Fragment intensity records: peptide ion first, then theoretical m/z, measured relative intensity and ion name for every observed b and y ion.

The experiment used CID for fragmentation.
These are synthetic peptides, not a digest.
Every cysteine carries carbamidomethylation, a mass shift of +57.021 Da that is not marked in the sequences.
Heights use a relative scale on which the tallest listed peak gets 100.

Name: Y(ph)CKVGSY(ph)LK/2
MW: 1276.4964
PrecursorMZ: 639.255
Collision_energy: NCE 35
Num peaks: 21
260.197 7 y2
324.144 2 y5++
344.630 13 b5++
388.146 16 b6++
404.068 41 b2
437.725 10 y7++
503.227 15 y3
509.661 7 b7++
517.741 20 y8++
532.163 45 b3
566.203 4 b8++
590.259 58 y4
631.231 36 b4
647.280 100 y5
688.252 9 b5
746.348 87 y6
775.284 4 b6
874.443 79 y7
1018.314 12 b7
1034.474 3 y8
1131.398 28 b8

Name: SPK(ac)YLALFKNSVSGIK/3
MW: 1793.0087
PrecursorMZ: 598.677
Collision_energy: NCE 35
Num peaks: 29
185.092 3 b2
355.198 15 b3
404.250 6 y4
408.237 1 b7++
416.748 10 y8++
490.282 18 y9++
503.319 4 y5
518.261 7 b4
545.818 4 b9++
546.824 9 y10++
582.343 19 y11++
590.351 16 y6
602.840 1 b10++
631.345 9 b5
638.885 31 y12++
646.356 1 b11++
702.382 10 b6
704.394 48 y7
720.417 100 y13++
767.917 1 b14++
805.469 88 y14++
815.466 18 b7
824.459 3 b15++
832.489 13 y8
853.996 10 y15++
962.535 19 b8
979.557 7 y9
1092.641 1 y10
1163.678 1 y11

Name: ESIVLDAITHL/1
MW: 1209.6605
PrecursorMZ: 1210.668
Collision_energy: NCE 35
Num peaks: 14
370.208 7 y3
429.234 3 b4
483.293 11 y4
542.318 4 b5
554.330 27 y5
669.357 16 y6
728.383 24 b7
782.441 20 y7
841.467 15 b8
881.509 15 y8
942.514 23 b9
994.593 2 y9
1079.573 100 b10
1081.625 12 y10

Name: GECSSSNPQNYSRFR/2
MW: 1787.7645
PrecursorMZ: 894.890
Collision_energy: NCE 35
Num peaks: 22
322.187 3 y2
347.102 3 b3
434.134 1 b4
478.288 1 y3
521.166 3 b5
534.273 9 y8++
565.320 4 y4
591.294 11 y9++
634.810 5 y10++
678.326 10 y11++
722.241 9 b7
728.384 4 y5
801.858 100 y13++
807.834 2 b14++
819.294 7 b8
842.427 5 y6
866.379 2 y14++
947.352 2 b9
1067.538 9 y8
1224.459 3 b11
1467.592 5 b13
1614.660 7 b14

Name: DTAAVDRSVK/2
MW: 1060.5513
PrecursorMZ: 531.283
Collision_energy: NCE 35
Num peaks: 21
217.082 5 b2
246.181 2 y2
288.119 9 b3
302.674 1 y5++
333.213 5 y3
352.208 4 y6++
359.156 14 b4
387.727 11 y7++
408.696 7 b8++
423.246 37 y8++
458.225 14 b5
473.769 100 y9++
489.314 47 y4
573.251 22 b6
604.341 27 y5
703.410 28 y6
729.353 4 b7
774.447 20 y7
816.385 7 b8
845.484 11 y8
915.453 43 b9

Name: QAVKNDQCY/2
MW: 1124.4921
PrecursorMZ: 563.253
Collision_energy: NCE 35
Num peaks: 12
182.081 38 y1
299.171 12 b3
342.112 88 y2
392.701 25 b7++
463.705 62 y7++
470.170 25 y3
472.716 100 b8++
541.309 50 b5
656.336 38 b6
784.395 25 b7
827.335 62 y6
926.404 38 y7

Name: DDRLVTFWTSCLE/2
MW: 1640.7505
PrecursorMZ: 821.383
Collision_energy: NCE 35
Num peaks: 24
261.145 5 y2
387.162 5 b3
421.175 5 y3
500.246 5 b4
508.207 15 y4
567.783 6 b9++
599.315 82 b5
609.255 43 y5
691.314 13 b11++
700.362 28 b6
706.356 12 y11++
747.856 66 b12++
795.334 86 y6
847.431 90 b7
942.403 21 y7
1033.510 100 b8
1043.450 58 y8
1134.558 29 b9
1142.519 4 y9
1221.590 7 b10
1255.603 1 y10
1381.620 17 b11
1411.704 2 y11
1494.705 9 b12

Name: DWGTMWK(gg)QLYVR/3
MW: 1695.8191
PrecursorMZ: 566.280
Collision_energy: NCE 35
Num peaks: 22
175.119 1 y1
274.187 20 y2
302.114 22 b2
339.700 2 y5++
359.135 2 b3
437.251 26 y3
460.183 3 b4
460.769 15 y6++
510.224 13 b7++
550.335 20 y4
553.809 10 y7++
574.253 2 b8++
591.223 3 b5
619.329 9 y8++
630.795 10 b9++
669.853 9 y9++
678.393 17 y5
698.364 100 y10++
712.327 2 b10++
777.302 6 b6
791.403 1 y11++
1019.440 1 b7